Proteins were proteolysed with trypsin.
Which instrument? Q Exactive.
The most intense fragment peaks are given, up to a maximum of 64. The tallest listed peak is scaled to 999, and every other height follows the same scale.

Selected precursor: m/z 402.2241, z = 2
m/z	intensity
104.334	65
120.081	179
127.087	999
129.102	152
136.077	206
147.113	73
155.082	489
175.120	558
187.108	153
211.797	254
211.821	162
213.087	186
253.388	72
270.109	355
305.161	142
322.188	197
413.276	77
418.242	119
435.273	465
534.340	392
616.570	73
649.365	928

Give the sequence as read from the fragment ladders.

The neutral mass calculated from the precursor m/z 402.2241 and charge 2+ is 802.434 Da.

We read the y series from the C-terminus, starting from water plus a proton (19.018):
y1 175.120: +156.102 = R
y2 322.188: +147.068 = F
y3 435.273: +113.085 = L/I
y4 534.340: +99.067 = V
y5 649.365: +115.025 = D
Gap between the last y ion and the whole peptide (MH+): 154.08 = possibly G + P (order not shown)

b ladder from the N-terminus, baseline proton = 1.007:
b2 155.082: +154.075 = possibly G + P (order not shown)
b3 270.109: +115.027 = D

That gives <gap 154.075>DVLFR; these steps do not settle the rest. L is written for L/I.

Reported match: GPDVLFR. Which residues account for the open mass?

GP weighs 154.074, for the gap of 154.075.
The whole peptide comes to 802.434 Da, against 802.434 measured.

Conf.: 0.99
Labelled peaks: {"127.087": "a2", "649.365": "y5", "175.120": "y1", "155.082": "b2", "435.273": "y3", "534.340": "y4", "270.109": "b3", "322.188": "y2", "213.087": "PD internal", "120.081": "imm(F)", "305.161": "y2-NH3", "418.242": "y3-NH3"}